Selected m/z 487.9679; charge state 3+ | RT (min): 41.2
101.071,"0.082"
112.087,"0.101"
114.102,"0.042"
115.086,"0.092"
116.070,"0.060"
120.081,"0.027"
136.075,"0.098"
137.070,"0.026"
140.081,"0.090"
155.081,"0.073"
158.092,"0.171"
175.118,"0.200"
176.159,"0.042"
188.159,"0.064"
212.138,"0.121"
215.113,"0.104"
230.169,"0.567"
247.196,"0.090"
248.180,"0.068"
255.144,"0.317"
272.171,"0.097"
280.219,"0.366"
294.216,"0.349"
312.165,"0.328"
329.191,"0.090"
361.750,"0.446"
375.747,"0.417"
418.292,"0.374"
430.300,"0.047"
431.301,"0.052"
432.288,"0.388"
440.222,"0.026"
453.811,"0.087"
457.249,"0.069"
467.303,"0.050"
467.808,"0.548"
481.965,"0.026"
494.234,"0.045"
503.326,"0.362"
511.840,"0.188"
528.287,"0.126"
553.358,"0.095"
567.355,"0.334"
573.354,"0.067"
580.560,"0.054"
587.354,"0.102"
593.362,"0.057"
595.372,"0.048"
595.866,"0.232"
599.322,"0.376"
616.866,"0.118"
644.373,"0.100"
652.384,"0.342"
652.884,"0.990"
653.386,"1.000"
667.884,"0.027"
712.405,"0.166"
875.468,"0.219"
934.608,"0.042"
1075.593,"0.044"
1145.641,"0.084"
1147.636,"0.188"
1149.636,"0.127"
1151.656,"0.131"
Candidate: (tmt)-K(tmt)YIAAQGPR - 99%
Modified residues: a TMT 6/10/11-plex tag on the N-terminus and a TMT 6/10/11-plex tag on K1
Molecular formula: C61[13C]8H114N16[15N]2O16
Theoretical neutral mass: 1460.8869 Da
Explained intensity: 50%
Protein: Receptor-type tyrosine-protein phosphatase C (Ptprc, P06800)
Protein's organism: Mus musculus
Order taken from the database: none
Ions assigned: intact tag at 230.169, b(4)++ at 467.808, b(2)++ at 375.747, b(3)++ at 432.288, y(6)+ at 599.322, b(5)++ at 503.326, b(1)++ at 294.216, b(6)++ at 567.355, y(3)-NH3+ at 312.165, y(2)-NH3+ at 255.144, b(7)++ at 595.866, y(8)+ at 875.468, y(1)+ at 175.118, y(1)-NH3+ at 158.092, y(7)+ at 712.405, y(5)+ at 528.287, b(7)-NH3++ at 587.354, imm R-NH3 at 112.087, imm Y at 136.075, y(2)+ at 272.171, y(3)+ at 329.191, imm Q at 101.071, internal GP at 155.081, y(4)+ at 457.249, b(4)+ at 934.608, precursor-H2O+++ at 481.965, y(4)-NH3+ at 440.222

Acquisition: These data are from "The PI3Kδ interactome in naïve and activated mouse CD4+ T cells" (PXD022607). The sample comes from Mus musculus. Cleavage enzyme: trypsin. For these measurements the instrument was Q Exactive Plus and fragmentation was done by HCD.